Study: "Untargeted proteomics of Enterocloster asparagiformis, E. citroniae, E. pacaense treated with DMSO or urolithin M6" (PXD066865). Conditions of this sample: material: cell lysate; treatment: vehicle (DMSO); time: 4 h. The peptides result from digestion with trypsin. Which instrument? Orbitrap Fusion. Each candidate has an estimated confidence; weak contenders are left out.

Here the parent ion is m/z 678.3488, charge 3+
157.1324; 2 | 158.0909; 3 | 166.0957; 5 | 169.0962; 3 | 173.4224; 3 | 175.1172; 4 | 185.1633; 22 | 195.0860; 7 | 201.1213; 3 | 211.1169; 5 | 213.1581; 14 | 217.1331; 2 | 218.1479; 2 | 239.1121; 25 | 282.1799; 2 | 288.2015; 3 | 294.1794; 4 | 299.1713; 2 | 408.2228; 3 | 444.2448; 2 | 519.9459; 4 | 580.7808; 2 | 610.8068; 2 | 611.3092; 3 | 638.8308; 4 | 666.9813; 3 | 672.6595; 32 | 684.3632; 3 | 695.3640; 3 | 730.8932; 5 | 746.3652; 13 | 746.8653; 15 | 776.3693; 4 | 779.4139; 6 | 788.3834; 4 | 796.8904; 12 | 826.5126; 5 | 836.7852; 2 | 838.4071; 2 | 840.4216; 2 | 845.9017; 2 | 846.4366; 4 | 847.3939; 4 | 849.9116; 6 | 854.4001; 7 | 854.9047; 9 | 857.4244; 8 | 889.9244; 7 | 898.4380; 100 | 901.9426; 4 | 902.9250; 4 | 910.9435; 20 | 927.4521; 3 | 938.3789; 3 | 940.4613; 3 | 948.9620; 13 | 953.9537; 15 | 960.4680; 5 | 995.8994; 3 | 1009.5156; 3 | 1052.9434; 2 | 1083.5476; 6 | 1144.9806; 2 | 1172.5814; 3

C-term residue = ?
Lysine, i.e. K.

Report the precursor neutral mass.
From (m/z − 1.00728) × 3 we get 2032.025 Da.

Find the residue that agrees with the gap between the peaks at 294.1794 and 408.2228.
The observed gap, 114.0434, agrees with the residue mass of asparagine (N), 114.0429.

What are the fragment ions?
294.1794,y2 +FK
408.2228,y3 +N
684.3632,y5 +LY
1083.5476,y10
610.8068,y11^2+ +H
746.3652,y14^2+ +PSS
796.8904,y15^2+ +T
854.4001,y16^2+ +N[Deamidated]
910.9435,y17^2+ +I
960.4680,y18^2+ +V
213.1581,b2 +IV
838.4071,y7-H2O
1009.5156,y9-NH3
788.3834,y15-NH3^2+
845.9017,y16-NH3^2+
901.9426,y17-H2O^2+
185.1633,a2
611.3092,y11^2+ iso1
746.8653,y14^2+ iso1
854.9047,y16^2+ iso1

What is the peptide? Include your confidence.
IVIN[Deamidated]TPSSHGGIGDLYNFK
Probability correct: 99%

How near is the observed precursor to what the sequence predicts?
The mass error is -1.0 ppm, as the calculated m/z is 678.3495.

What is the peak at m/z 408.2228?
Assignment for m/z 408.2228: y3, i.e. the last 3 residues (NFK), charge 1+.

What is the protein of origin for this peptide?
Aldehyde-alcohol dehydrogenase (adhE, A0A3E2V859, Enterocloster citroniae), residues 401 to 419; number of other genes with the same peptide: 2.

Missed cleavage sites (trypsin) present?
Missed sites: 0.